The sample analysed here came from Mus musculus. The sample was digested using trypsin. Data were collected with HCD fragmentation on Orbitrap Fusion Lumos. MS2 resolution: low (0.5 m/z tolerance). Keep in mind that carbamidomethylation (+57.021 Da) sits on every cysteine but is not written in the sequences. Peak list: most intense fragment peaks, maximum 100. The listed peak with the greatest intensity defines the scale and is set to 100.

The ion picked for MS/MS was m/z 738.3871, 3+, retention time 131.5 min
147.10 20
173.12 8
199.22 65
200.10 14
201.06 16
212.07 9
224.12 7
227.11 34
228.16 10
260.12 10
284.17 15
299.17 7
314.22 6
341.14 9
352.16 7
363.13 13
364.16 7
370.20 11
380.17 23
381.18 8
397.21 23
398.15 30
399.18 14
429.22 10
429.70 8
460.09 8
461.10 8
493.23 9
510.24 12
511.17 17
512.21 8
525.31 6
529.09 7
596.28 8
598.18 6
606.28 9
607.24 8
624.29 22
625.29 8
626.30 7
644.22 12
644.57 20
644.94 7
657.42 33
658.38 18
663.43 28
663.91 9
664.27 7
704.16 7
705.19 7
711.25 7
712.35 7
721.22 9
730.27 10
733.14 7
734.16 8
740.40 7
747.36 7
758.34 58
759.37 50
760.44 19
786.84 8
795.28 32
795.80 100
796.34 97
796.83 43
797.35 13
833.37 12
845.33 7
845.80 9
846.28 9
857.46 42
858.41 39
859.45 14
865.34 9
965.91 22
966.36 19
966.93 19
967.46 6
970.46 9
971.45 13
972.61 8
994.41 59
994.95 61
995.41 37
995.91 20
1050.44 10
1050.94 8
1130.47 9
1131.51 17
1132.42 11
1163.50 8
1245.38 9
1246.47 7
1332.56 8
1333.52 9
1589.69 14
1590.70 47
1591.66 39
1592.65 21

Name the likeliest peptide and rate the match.
* ILGPGSVPCSDCLVTFIHLK, probability 99%

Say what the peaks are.
y1 at 147.10, a2 or y3²⁺ at 199.22, b2 at 227.11, y2 at 260.12, b3 at 284.17, b4-H2O at 363.13, y3-NH3 or y6²⁺ at 380.17, y3 at 397.21, y7²⁺ at 429.22, y4-NH3 at 493.23, y4 at 510.24, b6 at 525.31, a7 at 596.28, b7-H2O at 606.28, b7 at 624.29, b7+i at 625.29, y17³⁺ at 644.22, y5 at 657.42, y5+i at 658.38, b8 at 721.22, y6-H2O at 740.40, y12²⁺ at 747.36, y6 at 758.34, y13²⁺ at 795.80, y14²⁺ at 845.33, y7 at 857.46, y17²⁺ at 965.91, y8 at 970.46, y18²⁺ at 994.41, y19²⁺ at 1050.44, y9 at 1130.47, y11 at 1332.56, y13 at 1589.69

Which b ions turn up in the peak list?
b2, b3, b6, b7 and b8.

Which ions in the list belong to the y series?
y1, y2, y3, y4, y5, y6, y7, y8, y9, y11, y12, y13, y14, y17, y18 and y19.